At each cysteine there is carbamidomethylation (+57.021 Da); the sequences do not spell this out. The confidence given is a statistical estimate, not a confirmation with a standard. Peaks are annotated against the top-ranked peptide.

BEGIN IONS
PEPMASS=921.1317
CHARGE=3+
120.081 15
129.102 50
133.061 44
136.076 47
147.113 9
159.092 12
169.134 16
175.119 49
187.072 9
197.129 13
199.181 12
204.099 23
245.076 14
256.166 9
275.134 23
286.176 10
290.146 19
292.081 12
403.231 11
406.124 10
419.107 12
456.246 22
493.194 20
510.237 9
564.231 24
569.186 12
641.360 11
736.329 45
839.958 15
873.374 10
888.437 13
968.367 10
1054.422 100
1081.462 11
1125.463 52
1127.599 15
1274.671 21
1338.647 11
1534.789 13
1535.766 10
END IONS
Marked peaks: 175.119 y1 | 290.146 y2 | 510.237 y4 | 736.329 y6 | 1054.422 y9 | 1125.463 y10 | 136.076 imm. Y
Ranking:
1. EVKPAGVALSTLLDELAGCTPEGYDR 0.60
2. none of these 0.40

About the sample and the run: The analysed material came from Trypanosoma brucei. Sample conditions: material: cells; time: bloodstream form. The enzyme used for digestion was trypsin. Mass spectrometer: Q Exactive. These are deconvoluted peaks, so an ion of higher charge, the precursor included, can appear at its 1+ m/z.